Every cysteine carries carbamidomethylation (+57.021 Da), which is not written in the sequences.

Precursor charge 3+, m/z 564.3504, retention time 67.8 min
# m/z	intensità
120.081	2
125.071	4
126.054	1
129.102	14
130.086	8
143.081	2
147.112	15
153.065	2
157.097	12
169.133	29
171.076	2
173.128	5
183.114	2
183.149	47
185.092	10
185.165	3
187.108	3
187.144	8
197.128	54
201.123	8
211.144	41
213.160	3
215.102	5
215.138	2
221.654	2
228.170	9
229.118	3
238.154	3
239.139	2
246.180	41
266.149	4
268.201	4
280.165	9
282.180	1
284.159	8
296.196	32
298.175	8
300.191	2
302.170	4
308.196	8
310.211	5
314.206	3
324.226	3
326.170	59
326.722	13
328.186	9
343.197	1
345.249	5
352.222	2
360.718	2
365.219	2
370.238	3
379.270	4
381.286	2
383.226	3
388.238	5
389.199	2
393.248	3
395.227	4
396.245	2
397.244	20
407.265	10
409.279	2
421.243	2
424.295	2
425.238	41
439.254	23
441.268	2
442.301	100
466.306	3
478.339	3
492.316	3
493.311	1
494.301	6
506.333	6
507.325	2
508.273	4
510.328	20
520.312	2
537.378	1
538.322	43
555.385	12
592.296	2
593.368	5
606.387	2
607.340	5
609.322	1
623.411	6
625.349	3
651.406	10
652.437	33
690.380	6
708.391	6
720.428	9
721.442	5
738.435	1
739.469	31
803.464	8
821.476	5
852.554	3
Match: LPLDVISTLSPLPVVK 0.50; alternatively LPLDVISTISPLPVVK 0.50
Leucine and isoleucine cannot be told apart here.
Peak assignments (top candidate): {"129.102": "y1-H2O", "130.086": "y1-NH3", "147.112": "y1", "157.097": "internal SP-CO", "169.133": "internal PV-CO", "173.128": "y3 2+", "183.114": "internal IS-H2O", "183.149": "a2", "185.092": "internal SP", "185.165": "internal VI-CO", "187.108": "internal DV-CO", "187.144": "internal TL-CO", "197.128": "internal PV", "201.123": "internal IS", "211.144": "b2", "213.160": "internal VI", "215.102": "internal DV", "215.138": "internal TL", "221.654": "y4 2+", "228.170": "y2-H2O", "229.118": "internal LD", "246.180": "y2", "280.165": "internal LSP-H2O", "282.180": "internal VIS-H2O", "284.159": "internal IST-H2O", "296.196": "internal PVV", "298.175": "internal LSP", "300.191": "internal VIS", "302.170": "internal IST", "308.196": "internal PLP", "310.211": "internal LPV", "324.226": "b3", "326.170": "internal PLD", "326.722": "y6 2+", "328.186": "internal LDV", "345.249": "y3", "370.238": "y7 2+", "389.199": "internal STLS", "395.227": "internal SPLP", "407.265": "internal PLPV", "409.279": "internal LPVV", "421.243": "b4-H2O", "425.238": "internal PLDV", "439.254": "b4", "441.268": "internal LDVI", "442.301": "y4", "494.301": "y14 3+", "506.333": "internal PLPVV", "510.328": "a5", "520.312": "b5-H2O", "538.322": "b5", "555.385": "y5", "623.411": "a6", "651.406": "b6", "652.437": "y6", "720.428": "b7-H2O", "738.435": "b7", "739.469": "y7", "821.476": "b8-H2O", "852.554": "y8"}

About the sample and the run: Protease for the digest: trypsin. Frag. method: HCD.